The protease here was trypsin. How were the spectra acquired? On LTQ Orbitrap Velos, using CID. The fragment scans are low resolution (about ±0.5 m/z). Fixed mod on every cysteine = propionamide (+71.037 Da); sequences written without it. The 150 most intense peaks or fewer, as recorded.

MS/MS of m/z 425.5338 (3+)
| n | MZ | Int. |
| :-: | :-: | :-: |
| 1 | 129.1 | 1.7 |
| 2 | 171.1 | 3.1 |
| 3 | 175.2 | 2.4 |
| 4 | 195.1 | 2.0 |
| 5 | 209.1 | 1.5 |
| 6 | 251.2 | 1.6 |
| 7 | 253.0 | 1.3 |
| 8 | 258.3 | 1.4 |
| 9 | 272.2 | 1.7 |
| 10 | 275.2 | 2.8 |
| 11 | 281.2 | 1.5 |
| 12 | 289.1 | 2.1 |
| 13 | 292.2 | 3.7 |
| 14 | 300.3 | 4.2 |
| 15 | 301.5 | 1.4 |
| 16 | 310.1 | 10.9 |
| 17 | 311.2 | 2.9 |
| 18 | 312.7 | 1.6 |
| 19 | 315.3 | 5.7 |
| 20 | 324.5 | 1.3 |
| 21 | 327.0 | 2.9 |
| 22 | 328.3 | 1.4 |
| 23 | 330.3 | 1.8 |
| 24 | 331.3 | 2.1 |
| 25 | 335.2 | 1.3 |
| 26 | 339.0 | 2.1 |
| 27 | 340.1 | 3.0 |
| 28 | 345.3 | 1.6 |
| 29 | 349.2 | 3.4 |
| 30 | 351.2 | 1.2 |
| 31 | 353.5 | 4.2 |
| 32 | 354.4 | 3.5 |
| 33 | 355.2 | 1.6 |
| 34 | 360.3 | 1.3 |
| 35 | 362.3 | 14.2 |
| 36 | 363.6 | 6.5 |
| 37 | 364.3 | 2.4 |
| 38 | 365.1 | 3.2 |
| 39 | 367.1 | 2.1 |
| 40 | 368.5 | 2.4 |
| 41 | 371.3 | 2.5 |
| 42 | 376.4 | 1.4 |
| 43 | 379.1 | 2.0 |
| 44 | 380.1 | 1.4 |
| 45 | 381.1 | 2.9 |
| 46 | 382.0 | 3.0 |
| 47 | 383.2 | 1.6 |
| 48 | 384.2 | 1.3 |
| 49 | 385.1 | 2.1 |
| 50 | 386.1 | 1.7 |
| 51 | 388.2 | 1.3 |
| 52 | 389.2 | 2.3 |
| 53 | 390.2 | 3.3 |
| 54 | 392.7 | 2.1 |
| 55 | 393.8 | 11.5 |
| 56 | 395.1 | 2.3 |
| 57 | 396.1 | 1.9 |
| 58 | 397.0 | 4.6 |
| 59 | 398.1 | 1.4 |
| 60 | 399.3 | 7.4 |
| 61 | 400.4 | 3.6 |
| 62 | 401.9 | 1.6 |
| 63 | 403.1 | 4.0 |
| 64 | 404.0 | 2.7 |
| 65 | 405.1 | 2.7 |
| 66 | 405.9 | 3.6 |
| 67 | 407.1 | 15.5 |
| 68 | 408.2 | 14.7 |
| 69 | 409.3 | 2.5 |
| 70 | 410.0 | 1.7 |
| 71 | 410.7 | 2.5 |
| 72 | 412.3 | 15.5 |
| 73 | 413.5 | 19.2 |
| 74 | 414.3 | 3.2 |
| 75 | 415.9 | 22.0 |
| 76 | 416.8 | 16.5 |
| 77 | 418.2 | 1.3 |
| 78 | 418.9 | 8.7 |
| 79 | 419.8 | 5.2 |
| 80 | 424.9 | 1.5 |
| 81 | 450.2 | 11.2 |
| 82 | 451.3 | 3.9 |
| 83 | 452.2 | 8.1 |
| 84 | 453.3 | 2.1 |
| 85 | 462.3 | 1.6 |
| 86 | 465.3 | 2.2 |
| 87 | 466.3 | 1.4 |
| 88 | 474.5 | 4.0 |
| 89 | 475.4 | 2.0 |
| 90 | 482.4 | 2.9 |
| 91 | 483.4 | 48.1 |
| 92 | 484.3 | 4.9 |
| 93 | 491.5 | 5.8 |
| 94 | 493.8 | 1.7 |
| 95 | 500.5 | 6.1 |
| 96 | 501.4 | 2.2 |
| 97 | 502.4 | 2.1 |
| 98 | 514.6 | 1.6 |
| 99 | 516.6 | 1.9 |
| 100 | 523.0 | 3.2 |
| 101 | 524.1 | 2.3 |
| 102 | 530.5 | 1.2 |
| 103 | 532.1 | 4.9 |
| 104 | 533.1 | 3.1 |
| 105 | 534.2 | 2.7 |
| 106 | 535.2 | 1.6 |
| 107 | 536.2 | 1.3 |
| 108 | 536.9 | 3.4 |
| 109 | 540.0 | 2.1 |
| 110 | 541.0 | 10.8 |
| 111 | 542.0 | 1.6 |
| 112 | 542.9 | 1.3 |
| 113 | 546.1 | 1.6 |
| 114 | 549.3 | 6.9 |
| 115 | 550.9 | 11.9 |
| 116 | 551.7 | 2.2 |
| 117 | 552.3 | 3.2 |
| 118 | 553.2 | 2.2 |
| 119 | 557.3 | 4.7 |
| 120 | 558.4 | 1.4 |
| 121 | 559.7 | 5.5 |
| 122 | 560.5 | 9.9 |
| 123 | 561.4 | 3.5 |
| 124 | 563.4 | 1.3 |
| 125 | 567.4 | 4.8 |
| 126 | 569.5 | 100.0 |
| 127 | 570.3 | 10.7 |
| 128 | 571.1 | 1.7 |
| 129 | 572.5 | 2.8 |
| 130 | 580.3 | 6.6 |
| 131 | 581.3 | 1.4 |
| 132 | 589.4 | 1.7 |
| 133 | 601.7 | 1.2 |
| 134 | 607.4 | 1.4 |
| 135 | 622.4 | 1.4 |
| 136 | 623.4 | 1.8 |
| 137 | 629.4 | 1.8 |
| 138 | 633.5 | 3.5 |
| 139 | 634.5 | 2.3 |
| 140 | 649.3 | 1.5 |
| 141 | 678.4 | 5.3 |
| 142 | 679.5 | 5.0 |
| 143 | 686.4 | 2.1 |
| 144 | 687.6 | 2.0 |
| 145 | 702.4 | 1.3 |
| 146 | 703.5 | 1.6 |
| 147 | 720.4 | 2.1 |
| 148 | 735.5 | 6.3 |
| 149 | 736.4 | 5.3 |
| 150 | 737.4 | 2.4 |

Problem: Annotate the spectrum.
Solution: 175.2 is y1 +R, 289.1 is y2 +N, 452.2 is y3 +Y, 362.3 is y5(2+) +RD, 483.4 is y7(2+) +LE, 541.0 is y8(2+) +D, 569.5 is y9(2+) +G, 310.1 is b3 +HGD, 552.3 is b5 +LE, 412.3 is b7(2+) +RD, 550.9 is b9(2+) +YN, 453.3 is y3 13C

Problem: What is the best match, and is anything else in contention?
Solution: HGDLERDYNR (0.99)

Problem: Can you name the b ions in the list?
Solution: b3, b5, b7 and b9.

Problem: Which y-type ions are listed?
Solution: y1, y2, y3, y5, y7, y8 and y9.